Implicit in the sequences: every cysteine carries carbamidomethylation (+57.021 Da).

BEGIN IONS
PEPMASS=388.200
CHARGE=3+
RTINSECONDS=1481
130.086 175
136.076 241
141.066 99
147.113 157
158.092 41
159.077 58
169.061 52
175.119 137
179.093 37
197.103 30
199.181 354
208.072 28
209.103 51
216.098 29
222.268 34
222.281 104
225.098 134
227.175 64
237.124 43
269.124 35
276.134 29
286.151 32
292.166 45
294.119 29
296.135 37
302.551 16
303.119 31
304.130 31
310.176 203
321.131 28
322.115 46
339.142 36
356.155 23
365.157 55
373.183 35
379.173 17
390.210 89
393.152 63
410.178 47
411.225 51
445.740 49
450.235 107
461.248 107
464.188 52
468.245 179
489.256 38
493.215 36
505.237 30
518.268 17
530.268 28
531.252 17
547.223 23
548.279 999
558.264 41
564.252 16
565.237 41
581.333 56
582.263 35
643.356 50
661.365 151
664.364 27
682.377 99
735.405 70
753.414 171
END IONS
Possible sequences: {"ANSHATLGTYK": 0.99}
Modified residues: none; Elemental formula: C50H79N15O17; Calculated monoisotopic mass: 1161.5778 Da; Share of listed intensity explained: 40%; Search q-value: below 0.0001; Protein: Fructose-bisphosphate aldolase (KK1_010158, A0A151TV39); Protein positions: 328-338; Protein's organism: Cajanus cajan; Order taken from the database: A1-N2
Explained peaks: 130.09 y1-NH3 | 136.08 imm. Y | 147.11 y1 | 158.09 a2 | 169.06 b2-NH3 | 292.17 y2-H2O | 296.14 internal SHA | 310.18 y2 | 321.13 internal NSH-H2O | 339.14 internal NSH | 393.15 b4-NH3 | 410.18 b4 | 411.23 y3 | 445.74 y8++ | 450.24 y4-H2O | 464.19 b5-NH3 | 468.25 y4 | 489.26 y9++ | 564.25 b6-H2O | 565.24 b6-NH3 | 581.33 y5 | 582.26 b6 | 664.36 y6-H2O | 682.38 y6 | 735.41 y7-H2O | 753.41 y7

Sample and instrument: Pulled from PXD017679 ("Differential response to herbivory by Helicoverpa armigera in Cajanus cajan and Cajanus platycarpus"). Source organism: Cajanus cajan. Leaf proteomes of pod borer susceptible Cajanus cajan and resistant wild relative Cajanus platycarpus are compared after Helicoverpa armigera herbivory. The design likely includes control and herbivore-fed leaves at time points such as 96 h. Recorded for this sample: material: leaf. Proteolytic enzyme: trypsin. Run on Q Exactive HF.